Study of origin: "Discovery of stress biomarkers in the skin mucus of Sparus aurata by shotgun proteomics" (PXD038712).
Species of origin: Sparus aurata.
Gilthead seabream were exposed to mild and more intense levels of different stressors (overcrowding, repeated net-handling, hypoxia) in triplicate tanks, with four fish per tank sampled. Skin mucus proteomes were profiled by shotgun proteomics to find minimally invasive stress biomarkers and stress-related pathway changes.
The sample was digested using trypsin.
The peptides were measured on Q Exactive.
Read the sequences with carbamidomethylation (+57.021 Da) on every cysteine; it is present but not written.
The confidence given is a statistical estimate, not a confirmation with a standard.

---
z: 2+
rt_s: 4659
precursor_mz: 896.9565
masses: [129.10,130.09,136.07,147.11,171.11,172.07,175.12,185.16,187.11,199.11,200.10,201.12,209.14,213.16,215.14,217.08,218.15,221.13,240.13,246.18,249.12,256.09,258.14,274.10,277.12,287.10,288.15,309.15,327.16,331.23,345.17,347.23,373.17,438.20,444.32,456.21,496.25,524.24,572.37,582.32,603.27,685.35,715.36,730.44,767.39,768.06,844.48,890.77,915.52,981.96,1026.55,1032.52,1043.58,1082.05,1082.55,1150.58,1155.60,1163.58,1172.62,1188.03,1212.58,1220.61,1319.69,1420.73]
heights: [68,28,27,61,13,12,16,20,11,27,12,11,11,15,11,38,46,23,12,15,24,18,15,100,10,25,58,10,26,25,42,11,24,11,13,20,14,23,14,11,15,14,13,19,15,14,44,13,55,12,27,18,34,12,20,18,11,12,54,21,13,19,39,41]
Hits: {"TDGVTFEQANGTQIIAK": "99%"}
Chemical formula: C77H125N21O28 | Monoisotopic mass: 1791.9003 Da | Cleavages seen: 14 of 16 | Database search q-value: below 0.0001 | Source protein: Phospholipase A2-activating protein (PLAA, A0A671YXC1) | Protein positions: 539-555 | Taxon: Sparus aurata | Precursor neutral mass: 1791.898 Da
Fragment matches: 274.10 -> b3 | 129.10 -> y1-H2O | 147.11 -> y1 | 915.52 -> y9 | 1172.62 -> y11 | 218.15 -> y2 | 844.48 -> y8 | 345.17 -> a4 | 1420.73 -> y13 | 1319.69 -> y12 | 217.08 -> b2 | 1043.58 -> y10 | 130.09 -> y1-NH3 | 1026.55 -> y10-NH3 | 331.23 -> y3 | 373.17 -> b4 | 249.12 -> internal TF | 221.13 -> internal TF-CO | 456.21 -> b5-H2O | 730.44 -> y7 | 256.09 -> b3-H2O | 603.27 -> b6-H2O | 258.14 -> internal GVT | 572.37 -> y5 | 444.32 -> y4 | 172.07 -> internal NG | 240.13 -> internal GVT-H2O | 200.10 -> internal QA | 201.12 -> y2-NH3 | 1155.60 -> y11-NH3 | 277.12 -> internal FE